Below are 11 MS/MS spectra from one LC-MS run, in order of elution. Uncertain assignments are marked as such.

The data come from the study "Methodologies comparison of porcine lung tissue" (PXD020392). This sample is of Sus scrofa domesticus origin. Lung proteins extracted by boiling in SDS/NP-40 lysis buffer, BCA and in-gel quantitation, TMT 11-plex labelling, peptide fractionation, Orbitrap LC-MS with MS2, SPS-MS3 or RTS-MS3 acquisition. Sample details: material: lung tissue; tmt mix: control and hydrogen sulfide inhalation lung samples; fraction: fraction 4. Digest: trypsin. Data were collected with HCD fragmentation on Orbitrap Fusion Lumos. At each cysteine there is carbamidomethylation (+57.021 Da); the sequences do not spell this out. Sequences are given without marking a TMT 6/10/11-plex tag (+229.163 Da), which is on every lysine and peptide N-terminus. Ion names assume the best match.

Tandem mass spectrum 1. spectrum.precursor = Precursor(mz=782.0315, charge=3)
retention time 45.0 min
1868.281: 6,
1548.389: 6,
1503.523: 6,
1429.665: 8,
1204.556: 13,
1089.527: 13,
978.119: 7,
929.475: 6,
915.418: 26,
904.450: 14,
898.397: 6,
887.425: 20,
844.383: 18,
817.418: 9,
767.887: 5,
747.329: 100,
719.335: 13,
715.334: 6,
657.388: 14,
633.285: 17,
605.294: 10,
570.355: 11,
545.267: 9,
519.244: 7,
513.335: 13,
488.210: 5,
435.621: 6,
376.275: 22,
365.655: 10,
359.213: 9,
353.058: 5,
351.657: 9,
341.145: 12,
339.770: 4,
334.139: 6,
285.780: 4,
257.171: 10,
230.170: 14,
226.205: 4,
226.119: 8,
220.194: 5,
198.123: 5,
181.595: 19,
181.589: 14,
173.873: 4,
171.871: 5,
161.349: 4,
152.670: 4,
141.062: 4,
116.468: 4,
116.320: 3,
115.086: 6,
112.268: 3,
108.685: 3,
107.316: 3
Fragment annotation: 376.28 y1 +K, 513.34 y2 +H, 257.17 y2^2, 570.36 y3 +G, 657.39 y4 +S, 817.42 y5 +C, 904.45 y6 +S, 1089.53 y9 +GGA, 545.27 y9^2, 1204.56 y10 +N(+0.98), 1429.67 y12 +PQ, 715.33 y12^2, 359.21 b1 +E, 519.24 b2 +C, 633.29 b3 +N, 747.33 b4 +N, 844.38 b5 +P, 915.42 b6 +A, 887.43 y6-NH3, 898.40 b6-NH3, 605.29 a3, 719.34 a4, 198.12 internal-PQ-CO, 226.12 internal-PQ, 341.15 internal-PQN(+0.98), 230.17 intact tag
Proposed sequence: ECNNPAPQN(+0.98)GGASCSGHK (0.90)
Mass error: -0.5 ppm
Precursor neutral mass: 2343.073 Da

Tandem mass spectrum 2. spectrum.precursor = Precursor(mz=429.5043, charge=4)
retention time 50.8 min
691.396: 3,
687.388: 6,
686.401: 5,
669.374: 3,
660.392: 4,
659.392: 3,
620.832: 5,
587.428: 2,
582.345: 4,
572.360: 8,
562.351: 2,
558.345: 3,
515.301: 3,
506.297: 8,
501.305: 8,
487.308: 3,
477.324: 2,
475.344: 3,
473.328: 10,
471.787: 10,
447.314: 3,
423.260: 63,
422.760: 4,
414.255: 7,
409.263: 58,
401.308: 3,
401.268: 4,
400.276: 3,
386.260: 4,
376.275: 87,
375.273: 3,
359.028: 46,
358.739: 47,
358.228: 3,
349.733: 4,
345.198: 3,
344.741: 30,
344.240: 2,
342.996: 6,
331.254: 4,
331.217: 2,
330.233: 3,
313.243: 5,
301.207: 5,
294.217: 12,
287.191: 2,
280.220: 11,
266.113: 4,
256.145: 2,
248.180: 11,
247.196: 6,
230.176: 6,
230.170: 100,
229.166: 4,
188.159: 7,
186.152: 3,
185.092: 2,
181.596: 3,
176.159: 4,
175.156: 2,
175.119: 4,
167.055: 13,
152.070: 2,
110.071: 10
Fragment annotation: 376.28 y1 +K, 475.34 y2 +V, 572.36 y3 +N(-17.03), 686.40 y4 +N, 587.43 b1 +K, 294.22 b1^2, 358.74 b2^2 +E, 423.26 b3^2 +E, 471.79 b4^2 +P, 515.30 b5^2 +S, 620.83 b7^2 +NN(-17.03), 669.37 y4-NH3, 349.73 b2-H2O^2, 414.26 b3-H2O^2, 506.30 b5-H2O^2, 230.17 intact tag
Proposed sequence: KEEPSNN(-17.03)VK (0.55) or KEEPSN(-17.03)NVK (0.20)
Precursor neutral mass: 1713.988 Da

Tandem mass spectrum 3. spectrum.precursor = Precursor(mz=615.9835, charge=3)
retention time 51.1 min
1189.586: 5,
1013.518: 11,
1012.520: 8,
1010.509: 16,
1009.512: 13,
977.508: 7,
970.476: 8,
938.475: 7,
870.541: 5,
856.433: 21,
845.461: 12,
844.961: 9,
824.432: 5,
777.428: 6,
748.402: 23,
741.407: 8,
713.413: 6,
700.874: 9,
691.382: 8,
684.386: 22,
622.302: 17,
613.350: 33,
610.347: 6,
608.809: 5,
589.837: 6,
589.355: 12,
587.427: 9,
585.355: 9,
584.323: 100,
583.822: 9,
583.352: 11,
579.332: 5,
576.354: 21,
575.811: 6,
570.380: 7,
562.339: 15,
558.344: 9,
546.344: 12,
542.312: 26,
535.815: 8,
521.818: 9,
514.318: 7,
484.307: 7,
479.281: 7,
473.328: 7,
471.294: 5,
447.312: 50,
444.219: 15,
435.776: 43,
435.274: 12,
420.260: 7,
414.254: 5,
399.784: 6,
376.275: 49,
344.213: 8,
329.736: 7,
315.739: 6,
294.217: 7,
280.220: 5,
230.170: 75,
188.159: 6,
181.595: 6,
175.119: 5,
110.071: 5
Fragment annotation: 376.28 y1 +K, 447.31 y2 +A, 576.35 y3 +E, 691.38 y4 +D, 748.40 y5 +G, 414.25 b2 +PS, 542.31 b3 +Q, 613.35 b4 +A, 684.39 b5 +A, 741.41 b6 +G, 856.43 b7 +D, 970.48 b8 +N, 558.34 y3-H2O, 514.32 a3, 585.36 a4, 713.41 a6, 230.17 intact tag
Proposed sequence: PSQAAGDNQGDEAK (0.99)
Mass error: +0.9 ppm
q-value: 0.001
Precursor neutral mass: 1844.929 Da

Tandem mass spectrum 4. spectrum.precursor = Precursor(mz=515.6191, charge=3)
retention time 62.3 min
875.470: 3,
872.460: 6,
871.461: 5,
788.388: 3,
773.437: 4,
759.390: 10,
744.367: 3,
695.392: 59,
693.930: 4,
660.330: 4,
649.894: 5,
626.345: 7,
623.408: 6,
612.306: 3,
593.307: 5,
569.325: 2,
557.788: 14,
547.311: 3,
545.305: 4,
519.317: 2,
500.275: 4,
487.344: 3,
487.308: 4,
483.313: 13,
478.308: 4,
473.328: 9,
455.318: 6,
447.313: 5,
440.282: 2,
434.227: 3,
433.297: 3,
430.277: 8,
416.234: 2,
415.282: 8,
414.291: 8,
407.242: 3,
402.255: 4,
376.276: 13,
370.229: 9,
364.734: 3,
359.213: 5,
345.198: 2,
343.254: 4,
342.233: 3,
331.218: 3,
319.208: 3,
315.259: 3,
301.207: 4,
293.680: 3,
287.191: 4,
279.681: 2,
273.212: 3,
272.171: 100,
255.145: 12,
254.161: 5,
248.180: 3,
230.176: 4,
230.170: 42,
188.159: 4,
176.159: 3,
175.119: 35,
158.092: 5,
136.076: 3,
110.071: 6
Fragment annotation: 175.12 y1 +R, 430.28 y4 +AAL, 545.31 y5 +D, 660.33 y6 +D, 788.39 y8 +GA, 293.68 b3^2 +RAE, 407.24 b6^2 +GLG, 500.28 b8^2 +AD, 557.79 b9^2 +D, 593.31 b10^2 +A, 158.09 y1-NH3, 440.28 b2-NH3, 569.33 b3-NH3, 626.35 b4-NH3, 230.17 intact tag
Proposed sequence: RAEGLGADDAALR at M+1 (0.99)
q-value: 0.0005
Precursor neutral mass: 1543.835 Da (M+1 peak)

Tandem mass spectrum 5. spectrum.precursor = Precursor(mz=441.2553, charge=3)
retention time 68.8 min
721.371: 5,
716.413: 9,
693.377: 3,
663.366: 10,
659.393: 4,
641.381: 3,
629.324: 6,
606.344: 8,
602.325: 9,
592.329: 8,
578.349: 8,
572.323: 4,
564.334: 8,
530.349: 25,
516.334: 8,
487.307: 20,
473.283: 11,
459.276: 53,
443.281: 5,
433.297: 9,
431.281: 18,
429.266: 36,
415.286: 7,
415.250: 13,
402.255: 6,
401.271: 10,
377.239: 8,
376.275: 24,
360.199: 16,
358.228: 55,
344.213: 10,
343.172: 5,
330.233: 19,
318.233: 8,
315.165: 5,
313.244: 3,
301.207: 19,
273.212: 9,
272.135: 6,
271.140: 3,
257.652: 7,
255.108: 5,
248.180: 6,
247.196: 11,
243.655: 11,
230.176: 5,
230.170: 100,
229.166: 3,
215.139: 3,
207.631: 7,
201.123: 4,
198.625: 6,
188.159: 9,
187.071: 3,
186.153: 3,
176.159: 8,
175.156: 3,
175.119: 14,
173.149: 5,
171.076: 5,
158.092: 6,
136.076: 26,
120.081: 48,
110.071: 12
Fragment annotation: 376.28 y1 +K, 530.35 y3 +AT(-18.01), 659.39 y4 +E, 716.41 y5 +G, 358.23 b1 +Q, 459.28 b2 +T, 606.34 b3 +F, 663.37 b4 +G, 641.38 y4-H2O, 330.23 a1, 431.28 a2, 578.35 a3, 120.08 F immonium, 230.17 intact tag
Proposed sequence: QTFGEAT(-18.01)K (0.85)
Mass error: -0.2 ppm
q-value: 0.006
Precursor neutral mass: 1320.744 Da

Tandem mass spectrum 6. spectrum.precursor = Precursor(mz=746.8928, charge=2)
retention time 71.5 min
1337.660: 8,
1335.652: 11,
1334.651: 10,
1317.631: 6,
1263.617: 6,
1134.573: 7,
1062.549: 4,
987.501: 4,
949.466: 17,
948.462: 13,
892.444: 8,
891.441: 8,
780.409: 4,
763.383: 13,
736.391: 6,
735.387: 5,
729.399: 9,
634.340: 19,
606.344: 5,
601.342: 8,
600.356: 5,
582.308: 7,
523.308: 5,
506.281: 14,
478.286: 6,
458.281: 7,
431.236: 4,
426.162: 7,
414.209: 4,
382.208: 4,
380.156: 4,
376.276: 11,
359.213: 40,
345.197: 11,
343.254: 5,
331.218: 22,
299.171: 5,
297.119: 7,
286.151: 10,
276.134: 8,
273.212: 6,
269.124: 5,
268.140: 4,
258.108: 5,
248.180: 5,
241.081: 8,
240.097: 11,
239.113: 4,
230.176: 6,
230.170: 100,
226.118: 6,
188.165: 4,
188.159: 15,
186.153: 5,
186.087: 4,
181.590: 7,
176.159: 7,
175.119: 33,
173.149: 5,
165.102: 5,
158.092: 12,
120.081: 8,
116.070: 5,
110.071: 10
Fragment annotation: 175.12 y1 +R, 431.24 y3 +QQ, 601.34 y5 +GL, 729.40 y6 +Q, 359.21 b1 +E, 506.28 b2 +F, 634.34 b3 +Q, 763.38 b4 +E, 891.44 b5 +Q, 948.46 b6 +G, 158.09 y1-NH3, 286.15 y2-NH3, 414.21 y3-NH3, 331.22 a1, 478.29 a2, 606.34 a3, 735.39 a4, 299.17 internal-QGL, 120.08 F immonium, 230.17 intact tag, 736.39 a4 13C, 892.44 b5 13C, 949.47 b6 13C
Proposed sequence: EFQEQGLQQR at M+1 (0.99)
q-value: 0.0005
Precursor neutral mass: 1491.771 Da (M+1 peak)

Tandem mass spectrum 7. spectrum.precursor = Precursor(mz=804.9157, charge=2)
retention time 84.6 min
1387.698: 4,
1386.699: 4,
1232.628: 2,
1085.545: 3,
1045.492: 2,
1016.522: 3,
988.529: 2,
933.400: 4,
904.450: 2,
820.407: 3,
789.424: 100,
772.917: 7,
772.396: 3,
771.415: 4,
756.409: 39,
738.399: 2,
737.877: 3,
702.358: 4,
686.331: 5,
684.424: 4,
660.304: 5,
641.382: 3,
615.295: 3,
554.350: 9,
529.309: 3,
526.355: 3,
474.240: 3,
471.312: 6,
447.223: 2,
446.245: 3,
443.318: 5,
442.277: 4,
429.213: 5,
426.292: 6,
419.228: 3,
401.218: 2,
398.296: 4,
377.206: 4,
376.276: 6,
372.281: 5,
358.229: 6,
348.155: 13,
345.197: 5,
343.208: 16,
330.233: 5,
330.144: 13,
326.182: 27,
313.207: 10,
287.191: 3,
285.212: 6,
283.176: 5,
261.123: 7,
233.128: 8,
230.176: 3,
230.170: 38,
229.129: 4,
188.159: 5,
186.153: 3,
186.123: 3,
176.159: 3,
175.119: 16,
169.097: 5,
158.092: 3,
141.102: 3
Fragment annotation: 175.12 y1 +R, 343.21 y3 +PA, 442.28 y4 +V, 529.31 y5 +S, 789.42 y7 +PY, 904.45 y8 +D, 1232.63 y11 +LQS, 377.21 b1 +M(+15.99), 820.41 b5, 158.09 y1-NH3, 229.13 y2-NH3, 326.18 y3-NH3, 771.42 y7-H2O, 772.40 y7-NH3, 426.29 b2-CH4SO, 554.35 b3-CH4SO, 641.38 b4-CH4SO, 756.41 b5-CH4SO, 1016.52 b7-CH4SO, 772.92 precursor-CH4SO^2, 330.14 internal-PYS-H2O, 348.16 internal-PYS, 447.22 internal-PYSV, 230.17 intact tag
Proposed sequence: M(+15.99)LQSDPYSVPAR (0.99)
Mass error: -0.7 ppm
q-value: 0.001
Precursor neutral mass: 1607.817 Da

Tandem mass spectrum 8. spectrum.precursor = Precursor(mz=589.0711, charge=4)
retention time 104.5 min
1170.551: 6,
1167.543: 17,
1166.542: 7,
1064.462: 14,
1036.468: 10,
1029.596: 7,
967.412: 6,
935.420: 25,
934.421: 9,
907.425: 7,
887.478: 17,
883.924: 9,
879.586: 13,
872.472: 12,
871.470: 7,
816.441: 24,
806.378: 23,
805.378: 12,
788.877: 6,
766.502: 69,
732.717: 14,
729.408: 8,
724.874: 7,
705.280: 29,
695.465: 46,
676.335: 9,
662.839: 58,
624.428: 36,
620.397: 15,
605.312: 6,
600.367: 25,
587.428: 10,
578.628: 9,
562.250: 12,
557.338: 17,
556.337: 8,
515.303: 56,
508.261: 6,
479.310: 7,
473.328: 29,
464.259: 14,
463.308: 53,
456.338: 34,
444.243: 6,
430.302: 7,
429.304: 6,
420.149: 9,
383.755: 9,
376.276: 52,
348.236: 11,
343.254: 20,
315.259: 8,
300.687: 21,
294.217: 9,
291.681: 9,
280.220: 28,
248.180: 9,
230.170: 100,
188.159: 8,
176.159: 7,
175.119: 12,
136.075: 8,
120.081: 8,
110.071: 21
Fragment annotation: 376.28 y1 +K, 473.33 y2 +P, 620.40 y3 +F, 662.84 y10^2, 883.92 y14^2, 587.43 b1 +K, 294.22 b1^2, 1029.60 b5, 515.30 b5^2, 724.87 b9^2, 605.31 y9-H2O^2, 420.15 internal-PAND(+21.98), 120.08 F immonium, 230.17 intact tag
Proposed sequence: KPTEDPANDAVDFPK and a sodium ion in place of a proton (+21.982 Da), position not fixed by the fragments (0.40)
Precursor neutral mass: 2352.255 Da

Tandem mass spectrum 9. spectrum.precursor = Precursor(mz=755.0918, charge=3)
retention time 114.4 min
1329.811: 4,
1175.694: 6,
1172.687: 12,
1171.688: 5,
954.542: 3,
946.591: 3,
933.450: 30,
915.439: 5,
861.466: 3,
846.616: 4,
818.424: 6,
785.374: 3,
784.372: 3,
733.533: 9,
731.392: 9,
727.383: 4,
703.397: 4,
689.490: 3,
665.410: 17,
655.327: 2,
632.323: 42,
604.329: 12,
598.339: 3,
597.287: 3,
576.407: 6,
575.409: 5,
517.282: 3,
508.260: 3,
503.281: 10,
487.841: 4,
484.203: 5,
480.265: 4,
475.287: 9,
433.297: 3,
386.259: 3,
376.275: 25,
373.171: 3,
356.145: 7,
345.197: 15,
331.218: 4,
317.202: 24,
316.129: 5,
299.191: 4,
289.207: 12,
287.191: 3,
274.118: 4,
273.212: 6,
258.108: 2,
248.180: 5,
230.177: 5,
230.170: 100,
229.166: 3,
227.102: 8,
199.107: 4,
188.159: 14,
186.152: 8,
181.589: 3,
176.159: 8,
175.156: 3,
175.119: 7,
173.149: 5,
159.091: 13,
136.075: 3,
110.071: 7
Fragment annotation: 376.28 y1 +K, 733.53 y2 +K, 846.62 y3 +L, 487.84 y4^2 +Q, 1329.81 y7 +PEE, 665.41 y7^2, 317.20 b1 +S, 503.28 b2 +W, 632.32 b3 +E, 731.39 b4 +V, 818.42 b5 +S, 933.45 b6 +D, 915.44 b6-H2O, 289.21 a1, 475.29 a2, 604.33 a3, 703.40 a4, 199.11 internal-PE-CO, 227.10 internal-PE, 258.11 internal-EQ, 316.13 internal-WE, 356.15 internal-PEE, 484.20 internal-PEEQ, 597.29 internal-PEEQL, 954.54 internal-PEEQLK, 159.09 W immonium, 230.17 intact tag
Proposed sequence: SWEVSDPEEQLKK at M+1 (0.99)
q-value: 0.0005
Precursor neutral mass: 2262.254 Da (M+1 peak)

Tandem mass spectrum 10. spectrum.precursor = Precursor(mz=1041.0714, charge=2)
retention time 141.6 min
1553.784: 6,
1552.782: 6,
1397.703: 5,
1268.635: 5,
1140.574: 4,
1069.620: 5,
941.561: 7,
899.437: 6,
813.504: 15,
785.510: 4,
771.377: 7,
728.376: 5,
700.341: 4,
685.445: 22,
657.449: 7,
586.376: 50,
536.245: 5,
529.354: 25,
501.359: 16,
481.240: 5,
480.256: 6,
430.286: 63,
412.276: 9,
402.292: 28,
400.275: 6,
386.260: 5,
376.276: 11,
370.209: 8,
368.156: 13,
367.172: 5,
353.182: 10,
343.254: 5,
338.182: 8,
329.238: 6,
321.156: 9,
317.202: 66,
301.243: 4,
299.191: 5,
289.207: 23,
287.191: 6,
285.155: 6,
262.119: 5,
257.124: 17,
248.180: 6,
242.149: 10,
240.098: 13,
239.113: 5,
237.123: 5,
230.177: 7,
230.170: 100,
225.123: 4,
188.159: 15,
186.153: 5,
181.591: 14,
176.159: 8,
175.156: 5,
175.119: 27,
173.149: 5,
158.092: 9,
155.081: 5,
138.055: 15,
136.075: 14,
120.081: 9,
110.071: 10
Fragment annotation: 175.12 y1 +R, 338.18 y2 +Y, 700.34 y5 +FNT, 771.38 y6 +A, 899.44 y7 +Q, 1140.57 y9 +QL, 1268.64 y10 +Q, 1552.78 y13 +GVQ, 317.20 b1 +S, 430.29 b2 +L, 529.35 b3 +V, 586.38 b4 +G, 685.45 b5 +V, 813.50 b6 +Q, 941.56 b7 +Q, 1069.62 b8 +Q, 158.09 y1-NH3, 321.16 y2-NH3, 536.25 y4-NH3, 412.28 b2-H2O, 289.21 a1, 402.29 a2, 501.36 a3, 657.45 a5, 785.51 a6, 242.15 internal-QL, 257.12 internal-QQ, 262.12 internal-FN, 285.16 internal-GVQ, 370.21 internal-QQL, 120.08 F immonium, 136.08 Y immonium, 230.17 intact tag, 1553.78 y13 13C
Proposed sequence: SLVGVQQQLQAFNTYR (0.99)
Mass error: +0.7 ppm
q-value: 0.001
Precursor neutral mass: 2080.128 Da

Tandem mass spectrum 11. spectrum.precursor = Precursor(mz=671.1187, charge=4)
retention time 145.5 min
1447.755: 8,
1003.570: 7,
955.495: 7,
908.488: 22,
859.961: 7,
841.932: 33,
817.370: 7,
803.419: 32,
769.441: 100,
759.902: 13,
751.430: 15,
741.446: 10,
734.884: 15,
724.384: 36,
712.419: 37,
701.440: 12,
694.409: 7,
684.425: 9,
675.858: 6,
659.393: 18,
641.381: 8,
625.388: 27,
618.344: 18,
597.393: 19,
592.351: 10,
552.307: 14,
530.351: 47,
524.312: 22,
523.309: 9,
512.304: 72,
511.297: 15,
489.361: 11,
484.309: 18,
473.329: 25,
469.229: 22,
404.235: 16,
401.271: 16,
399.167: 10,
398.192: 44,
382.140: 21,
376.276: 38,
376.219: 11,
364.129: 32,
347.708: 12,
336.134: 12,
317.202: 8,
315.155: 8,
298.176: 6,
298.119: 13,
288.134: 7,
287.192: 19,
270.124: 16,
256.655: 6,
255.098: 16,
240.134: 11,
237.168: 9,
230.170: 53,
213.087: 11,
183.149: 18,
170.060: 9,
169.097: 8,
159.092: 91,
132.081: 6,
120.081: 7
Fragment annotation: 376.28 y1 +K, 473.33 y2 +P, 237.17 y2^2, 530.35 y3 +G, 659.39 y4 +E, 618.34 y9^2, 675.86 y10^2 +D, 1447.76 y11 +P, 724.38 y11^2, 759.90 y12^2 +A, 803.42 y13^2 +S, 859.96 y14^2 +I, 908.49 y15^2 +P, 287.19 b1 +G, 512.30 b3 +PQ, 625.39 b4 +L, 712.42 b5 +S, 769.44 b6 +G, 641.38 y4-H2O, 694.41 b5-H2O, 751.43 b6-H2O, 484.31 a3, 597.39 a4, 684.43 a5, 741.45 a6, 169.10 internal-AP, 213.09 internal-PD, 298.18 internal-PIS, 230.17 intact tag
Proposed sequence: GPQLSGPPISAPDVDLNLEGPK plus a sodium ion in place of a proton (+21.982 Da), site not determined (0.90)
Precursor neutral mass: 2680.446 Da